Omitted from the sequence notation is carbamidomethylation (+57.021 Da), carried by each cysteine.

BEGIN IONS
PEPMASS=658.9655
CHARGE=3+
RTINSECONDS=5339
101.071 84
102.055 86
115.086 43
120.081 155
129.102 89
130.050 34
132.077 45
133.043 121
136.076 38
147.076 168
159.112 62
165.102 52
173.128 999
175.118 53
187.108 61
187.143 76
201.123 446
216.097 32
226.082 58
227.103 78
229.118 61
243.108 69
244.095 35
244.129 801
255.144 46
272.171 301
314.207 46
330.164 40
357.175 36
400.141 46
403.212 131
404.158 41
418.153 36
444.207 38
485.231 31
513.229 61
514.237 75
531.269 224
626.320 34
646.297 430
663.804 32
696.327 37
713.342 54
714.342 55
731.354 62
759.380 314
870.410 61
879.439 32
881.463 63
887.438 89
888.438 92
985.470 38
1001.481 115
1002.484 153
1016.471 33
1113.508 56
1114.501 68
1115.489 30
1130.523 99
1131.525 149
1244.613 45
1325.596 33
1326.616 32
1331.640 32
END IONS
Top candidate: VSDDEFNNYKLVFCPQ
How sure: fair
Other contenders: none in contention
Observed mass: 1973.875 Da
Interpreted peaks: y1 (147.076), y2 (244.129), y3 (404.158), b2 (187.108), b11 (1325.596), y1-17 (130.050), y2-17 (227.103), a2 (159.112), imm(Q) (101.071), imm(E) (102.055), imm(F) (120.081), imm(C(cam)) (133.043), imm(Y) (136.076)

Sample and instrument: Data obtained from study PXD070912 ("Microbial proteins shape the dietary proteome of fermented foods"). Sample details: material: tempeh; extract: SDS lysate, S-Trap tryptic peptides. For digestion, trypsin was used. Acquisition: HCD on Orbitrap Exploris 480.